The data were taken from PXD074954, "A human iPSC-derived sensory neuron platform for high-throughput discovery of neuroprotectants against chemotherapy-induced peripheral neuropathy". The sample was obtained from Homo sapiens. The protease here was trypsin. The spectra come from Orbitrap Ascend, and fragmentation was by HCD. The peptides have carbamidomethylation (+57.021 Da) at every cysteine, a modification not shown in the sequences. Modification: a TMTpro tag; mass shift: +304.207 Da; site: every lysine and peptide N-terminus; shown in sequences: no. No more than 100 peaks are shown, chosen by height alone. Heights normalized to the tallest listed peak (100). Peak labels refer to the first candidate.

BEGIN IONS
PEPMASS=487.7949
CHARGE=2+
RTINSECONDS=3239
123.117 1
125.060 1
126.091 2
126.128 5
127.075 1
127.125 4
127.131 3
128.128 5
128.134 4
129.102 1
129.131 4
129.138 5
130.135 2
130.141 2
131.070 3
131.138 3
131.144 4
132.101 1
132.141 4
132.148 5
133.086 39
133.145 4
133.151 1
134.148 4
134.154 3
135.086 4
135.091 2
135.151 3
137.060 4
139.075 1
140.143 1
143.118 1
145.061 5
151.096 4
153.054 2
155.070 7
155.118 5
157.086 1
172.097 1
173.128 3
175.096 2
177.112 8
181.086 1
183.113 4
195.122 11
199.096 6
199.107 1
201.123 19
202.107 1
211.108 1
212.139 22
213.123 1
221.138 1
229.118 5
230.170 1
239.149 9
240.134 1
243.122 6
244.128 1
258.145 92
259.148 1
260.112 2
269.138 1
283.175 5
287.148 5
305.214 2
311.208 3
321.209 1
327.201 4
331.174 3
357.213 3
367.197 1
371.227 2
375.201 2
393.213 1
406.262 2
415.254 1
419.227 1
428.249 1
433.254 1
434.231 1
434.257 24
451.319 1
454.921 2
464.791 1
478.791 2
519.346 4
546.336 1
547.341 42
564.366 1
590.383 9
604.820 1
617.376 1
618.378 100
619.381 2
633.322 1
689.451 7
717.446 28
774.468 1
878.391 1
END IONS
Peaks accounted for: [(201.123, "y(2)"), (258.145, "y(3)"), (357.213, "y(4)"), (428.249, "y(5)"), (434.257, "b(1)"), (547.341, "b(2)"), (618.378, "b(3)"), (717.446, "b(4)"), (774.468, "b(5)"), (183.113, "y(2)-H2O"), (240.134, "y(3)-H2O"), (406.262, "a(1)"), (519.346, "a(2)"), (590.383, "a(3)"), (689.451, "a(4)"), (478.791, "parent-H2O(2+)"), (305.214, "tag ion"), (126.128, "reporter"), (127.125, "reporter"), (127.131, "reporter"), (128.128, "reporter"), (128.134, "reporter"), (129.131, "reporter"), (129.138, "reporter"), (130.135, "reporter"), (130.141, "reporter"), (131.138, "reporter"), (131.144, "reporter"), (132.141, "reporter"), (132.148, "reporter"), (133.145, "reporter"), (133.151, "reporter"), (134.148, "reporter"), (134.154, "reporter"), (135.151, "reporter"), (259.148, "y(3) 13C"), (619.381, "b(3) 13C")]
Call: ELAVGS[Dehydrated]L
Assignment confidence: probable, 90%
Modified residues: dehydration on S6
Calculated mass: 973.5769 Da
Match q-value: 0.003
From protein: Nuclear pore complex protein Nup98-Nup96 (NUP98, P52948)
Residues: 1811-1817
Protein's organism: Homo sapiens
Precursor neutral mass: 973.575 Da
Residues the ladder does not order: S6-L7